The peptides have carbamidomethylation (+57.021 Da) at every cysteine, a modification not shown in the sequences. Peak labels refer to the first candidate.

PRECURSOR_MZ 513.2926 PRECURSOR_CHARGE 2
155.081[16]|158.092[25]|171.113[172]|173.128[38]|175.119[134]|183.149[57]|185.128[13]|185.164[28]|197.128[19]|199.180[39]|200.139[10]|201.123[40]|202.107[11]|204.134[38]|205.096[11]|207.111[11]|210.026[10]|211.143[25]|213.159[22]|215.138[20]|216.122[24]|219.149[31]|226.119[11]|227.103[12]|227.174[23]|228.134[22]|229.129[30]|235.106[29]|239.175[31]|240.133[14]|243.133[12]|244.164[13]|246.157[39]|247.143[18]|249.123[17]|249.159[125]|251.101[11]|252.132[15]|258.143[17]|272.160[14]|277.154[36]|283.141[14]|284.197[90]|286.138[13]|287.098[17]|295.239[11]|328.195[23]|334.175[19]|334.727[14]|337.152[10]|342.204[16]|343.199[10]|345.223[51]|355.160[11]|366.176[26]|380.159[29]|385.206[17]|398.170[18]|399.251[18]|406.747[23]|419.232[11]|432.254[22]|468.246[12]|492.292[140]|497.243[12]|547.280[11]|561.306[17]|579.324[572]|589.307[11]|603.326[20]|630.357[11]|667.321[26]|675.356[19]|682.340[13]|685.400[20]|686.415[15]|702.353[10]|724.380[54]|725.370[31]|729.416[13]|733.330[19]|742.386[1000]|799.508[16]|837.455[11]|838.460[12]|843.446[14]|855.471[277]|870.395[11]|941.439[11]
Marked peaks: {"y1 +R": 175.119, "y2 +A": 246.157, "y3 +V": 345.223, "y4 +F": 492.292, "y5 +S": 579.324, "y6 +Y": 742.386, "y7 +I": 855.471, "b2 +GL": 171.113, "b3 +I": 284.197, "y1-NH3": 158.092, "y2-NH3": 229.129, "y3-NH3": 328.195, "y6-H2O": 724.380, "y7-H2O": 837.455, "y7-H2O 2+": 419.232, "internal-LI-CO": 199.180, "internal-SF-CO": 207.111, "internal-FV-CO": 219.149, "internal-LI": 227.174, "internal-SF": 235.106, "internal-FV": 247.143, "internal-IY-CO": 249.159, "internal-YS": 251.101, "internal-IY": 277.154, "internal-SFV": 334.175, "internal-YSF-H2O": 380.159, "internal-YSF": 398.170, "internal-YSFV": 497.243, "y7-H2O isotope": 838.460}
Candidates:
1. GLIYSFVAR	99%
Mods: none
Calculated monoisotopic mass: 1024.5706 Da
Mass error: +0.1 ppm
Observed mass: 1024.571 Da
Order not fixed by the main ion series: G1-L2

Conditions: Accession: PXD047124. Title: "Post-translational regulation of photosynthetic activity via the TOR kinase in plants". The origin of the sample is Nicotiana benthamiana. The sample: material: leaf; treatment: biotin labelling; extract: streptavidin enrichment of biotinylated proteins. The protein sample was treated with trypsin for digestion. The peptide ions were fragmented by HCD; the mass spectrometer was Q Exactive.